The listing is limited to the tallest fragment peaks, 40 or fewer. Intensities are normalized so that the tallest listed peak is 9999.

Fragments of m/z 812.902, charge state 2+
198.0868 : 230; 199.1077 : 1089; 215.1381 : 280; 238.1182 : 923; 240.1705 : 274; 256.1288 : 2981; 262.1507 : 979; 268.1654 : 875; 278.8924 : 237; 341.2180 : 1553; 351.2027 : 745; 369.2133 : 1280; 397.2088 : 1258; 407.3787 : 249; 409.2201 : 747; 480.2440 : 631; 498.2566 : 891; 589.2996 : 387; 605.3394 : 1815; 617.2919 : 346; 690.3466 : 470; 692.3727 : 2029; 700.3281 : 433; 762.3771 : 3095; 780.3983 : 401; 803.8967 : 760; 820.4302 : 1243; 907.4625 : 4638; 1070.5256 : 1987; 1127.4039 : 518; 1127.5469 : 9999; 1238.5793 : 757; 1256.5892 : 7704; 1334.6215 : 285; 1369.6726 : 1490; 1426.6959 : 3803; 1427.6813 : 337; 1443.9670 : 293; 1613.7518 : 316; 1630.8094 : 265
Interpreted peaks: y(2) +SR 262.1507; y(3) +F 409.2201; y(5) +PV 605.3394; y(6) +S 692.3727; y(7) +Q 820.4302; y(8) +S 907.4625; y(9) +Y 1070.5256; y(10) +G 1127.5469; y(11) +E 1256.5892; y(12) +L 1369.6726; y(13) +G 1426.6959; y(14)++ +P 762.3771; b(2) +TP 199.1077; b(3) +G 256.1288; b(4) +L 369.2133; b(5) +E 498.2566; y(11)-H2O 1238.5793; b(3)-H2O 238.1182; b(4)-H2O 351.2027; b(5)-H2O 480.2440; b(7)-H2O 700.3281; a(4) 341.2180; precursor-H2O++ 803.8967; internal-PGL 268.1654; internal-PGLE 397.2088; internal-PGLEGY 617.2919
First choice: TPGLEGYSQSPVFSR (confident, 99%)
Modified residues: none
Elemental formula: C72H109N19O24
Calculated mass: 1623.7893 Da
Explained intensity: 92%
Bonds covered: 12 of 14
Protein's organism: Chaetomium thermophilum
Measured neutral mass: 1623.789 Da
Residues the ladder does not order: P11-V12, S14-R15

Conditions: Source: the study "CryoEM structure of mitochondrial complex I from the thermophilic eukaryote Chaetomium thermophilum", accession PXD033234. The sample was sourced from Thermochaetoides thermophila. Recorded for this sample: material: purified mitochondrial complex I. The protease used was trypsin. Peptides were fragmented with HCD and the spectra were recorded on Orbitrap Fusion Lumos.